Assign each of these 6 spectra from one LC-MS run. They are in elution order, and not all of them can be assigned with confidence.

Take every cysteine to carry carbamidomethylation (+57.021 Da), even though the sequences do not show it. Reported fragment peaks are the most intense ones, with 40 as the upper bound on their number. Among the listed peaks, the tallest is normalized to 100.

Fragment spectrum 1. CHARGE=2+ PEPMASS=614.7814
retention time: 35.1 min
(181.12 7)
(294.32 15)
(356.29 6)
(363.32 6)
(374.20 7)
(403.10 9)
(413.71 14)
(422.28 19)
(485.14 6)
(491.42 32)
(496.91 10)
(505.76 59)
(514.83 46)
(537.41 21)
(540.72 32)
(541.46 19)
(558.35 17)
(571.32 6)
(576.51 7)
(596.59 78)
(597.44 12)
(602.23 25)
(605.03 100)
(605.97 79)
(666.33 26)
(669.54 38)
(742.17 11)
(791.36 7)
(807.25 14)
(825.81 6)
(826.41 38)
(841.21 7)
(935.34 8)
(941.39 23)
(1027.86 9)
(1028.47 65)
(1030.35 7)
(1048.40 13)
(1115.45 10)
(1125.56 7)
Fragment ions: y1+ (181.12), y2+ (294.32), b4+ (403.10), y6++ (413.71), y3+ (422.28), y8-H2O++ (505.76), y8++ (514.83), y4+ (537.41), y9++ (558.35), y5+ (666.33), b7+ (807.25), y6+ (826.41), b8+ (935.34), y7+ (941.39), y8+ (1028.47), b9-H2O+ (1030.35), b9+ (1048.40), y9+ (1115.45)
Peptide matches: {"LSSDCEDQIR[Label:13C(6)]": "confident"}
Measured neutral mass: 1227.548 Da

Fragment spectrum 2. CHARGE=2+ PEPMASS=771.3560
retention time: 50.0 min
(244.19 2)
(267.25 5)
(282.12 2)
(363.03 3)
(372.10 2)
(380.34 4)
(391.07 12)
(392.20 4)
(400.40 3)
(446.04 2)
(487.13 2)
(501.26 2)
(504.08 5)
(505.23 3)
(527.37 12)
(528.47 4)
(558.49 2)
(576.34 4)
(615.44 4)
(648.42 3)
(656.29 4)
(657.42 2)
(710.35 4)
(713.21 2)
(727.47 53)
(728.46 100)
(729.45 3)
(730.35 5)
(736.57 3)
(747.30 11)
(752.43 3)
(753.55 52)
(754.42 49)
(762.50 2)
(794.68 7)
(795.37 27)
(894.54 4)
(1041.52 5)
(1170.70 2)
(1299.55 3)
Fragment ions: b3+ (372.10), b4+ (501.26), b5+ (648.42), b6-NH3+ (730.35), b6+ (747.30), y7+ (795.37), y8+ (894.54), y9+ (1041.52), y10+ (1170.70), y11+ (1299.55)
Peptide matches: {"NQEEFVPDSDDIK[Label:13C(6)]": "fairly confident"}
Measured neutral mass: 1540.697 Da

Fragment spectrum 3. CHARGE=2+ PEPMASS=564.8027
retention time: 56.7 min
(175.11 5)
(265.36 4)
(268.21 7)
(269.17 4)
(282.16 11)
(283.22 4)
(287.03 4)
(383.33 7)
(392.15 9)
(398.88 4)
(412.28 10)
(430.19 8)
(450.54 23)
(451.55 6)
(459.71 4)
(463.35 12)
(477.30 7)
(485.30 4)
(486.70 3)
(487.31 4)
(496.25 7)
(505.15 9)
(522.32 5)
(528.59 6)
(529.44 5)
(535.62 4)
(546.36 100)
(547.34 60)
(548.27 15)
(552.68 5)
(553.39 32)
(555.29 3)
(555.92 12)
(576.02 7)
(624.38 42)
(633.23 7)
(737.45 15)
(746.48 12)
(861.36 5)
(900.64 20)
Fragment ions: y2+ (268.21), y3+ (383.33), b3+ (392.15), a4+ (477.30), b4-H2O+ (487.31), y4+ (496.25), b4+ (505.15), y5+ (553.39), prec-H2O++ (555.92), y6+ (624.38), b6+ (633.23), y7+ (737.45), b7+ (746.48), b8+ (861.36), y8+ (900.64)
Peptide matches: {"IDYIAGLDSR[Label:13C(6)]": "confident"}
Measured neutral mass: 1127.591 Da

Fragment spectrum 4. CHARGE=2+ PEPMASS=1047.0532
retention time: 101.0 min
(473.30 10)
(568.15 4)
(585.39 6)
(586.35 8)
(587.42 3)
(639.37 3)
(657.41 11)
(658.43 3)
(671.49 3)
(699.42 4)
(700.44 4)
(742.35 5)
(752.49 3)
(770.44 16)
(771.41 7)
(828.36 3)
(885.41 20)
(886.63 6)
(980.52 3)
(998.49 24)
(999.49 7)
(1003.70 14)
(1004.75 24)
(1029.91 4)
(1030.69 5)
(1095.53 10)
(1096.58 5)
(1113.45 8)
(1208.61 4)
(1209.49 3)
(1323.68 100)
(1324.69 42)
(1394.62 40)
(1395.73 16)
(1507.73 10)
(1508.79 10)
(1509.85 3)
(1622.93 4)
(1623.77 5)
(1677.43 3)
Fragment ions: y4+ (585.39), b5+ (586.35), b5+ 13C (587.42), a6+ (671.49), b6+ (699.42), a7+ (742.35), b7-H2O+ (752.49), b7+ (770.44), y6+ (771.41), y7+ (828.36), y8+ (885.41), y9+ (998.49), y9+ 13C (999.49), b10+ or y10-H2O+ (1095.53), y10+ (1113.45), y12+ (1323.68), y12+ 13C (1324.69), y13+ (1394.62), y13+ 13C (1395.73), y14+ (1507.73), y15+ (1622.93), y15+ 13C (1623.77)
Peptide matches: {"LPFLDIAPLDIGGADQEFR[Label:13C(6)]": "confident"}
Measured neutral mass: 2092.092 Da

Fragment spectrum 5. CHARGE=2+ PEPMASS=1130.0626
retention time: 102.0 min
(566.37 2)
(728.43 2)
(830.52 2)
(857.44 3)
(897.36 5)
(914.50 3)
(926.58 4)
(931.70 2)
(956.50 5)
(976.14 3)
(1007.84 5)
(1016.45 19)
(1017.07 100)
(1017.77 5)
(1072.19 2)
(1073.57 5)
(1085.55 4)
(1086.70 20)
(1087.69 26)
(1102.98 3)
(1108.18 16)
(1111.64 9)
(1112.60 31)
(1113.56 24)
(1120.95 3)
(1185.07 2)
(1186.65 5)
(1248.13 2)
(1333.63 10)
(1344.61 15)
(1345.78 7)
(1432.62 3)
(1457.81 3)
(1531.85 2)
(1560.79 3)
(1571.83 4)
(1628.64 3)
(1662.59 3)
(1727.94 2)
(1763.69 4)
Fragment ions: b5-H2O+ (566.37), y6+ (728.43), y7+ (857.44), b8+ (926.58), y8+ (956.50), y17++ (1017.07), b9+ (1073.57), y9+ (1085.55), y10+ (1186.65), y11+ (1333.63), y12+ (1432.62), b13+ (1531.85), y13+ (1560.79), b15+ (1763.69)
Peptide matches: {"LIPEMDQVFTEVEMTTLEK[Label:13C(6)]": "confident"}
Measured neutral mass: 2258.111 Da

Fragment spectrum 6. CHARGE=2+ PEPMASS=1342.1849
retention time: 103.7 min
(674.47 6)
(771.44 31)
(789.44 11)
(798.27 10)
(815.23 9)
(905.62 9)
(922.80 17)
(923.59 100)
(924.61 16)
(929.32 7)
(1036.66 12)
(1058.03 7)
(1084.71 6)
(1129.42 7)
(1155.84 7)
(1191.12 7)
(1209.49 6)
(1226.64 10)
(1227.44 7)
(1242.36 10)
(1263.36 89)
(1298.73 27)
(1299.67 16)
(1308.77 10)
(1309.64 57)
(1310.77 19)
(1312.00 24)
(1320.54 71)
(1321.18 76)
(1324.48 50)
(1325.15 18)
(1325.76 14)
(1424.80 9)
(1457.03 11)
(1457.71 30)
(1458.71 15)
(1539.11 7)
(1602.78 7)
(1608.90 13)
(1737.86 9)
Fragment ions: nothing assigned
Peptide matches: unknown
Measured neutral mass: 2682.355 Da

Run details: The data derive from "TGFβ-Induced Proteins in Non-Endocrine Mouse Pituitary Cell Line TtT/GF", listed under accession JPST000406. Sample: Mus musculus. Conditions of this sample: strain: TtT/GF; material: cultured cells; silac mix: vehicle (light) and SB431542 TGFβ receptor I inhibitor (heavy); fraction: fraction 1. The peptides result from digestion with trypsin. Data were collected on LTQ Orbitrap. Fragment m/z values are accurate only to about 0.5.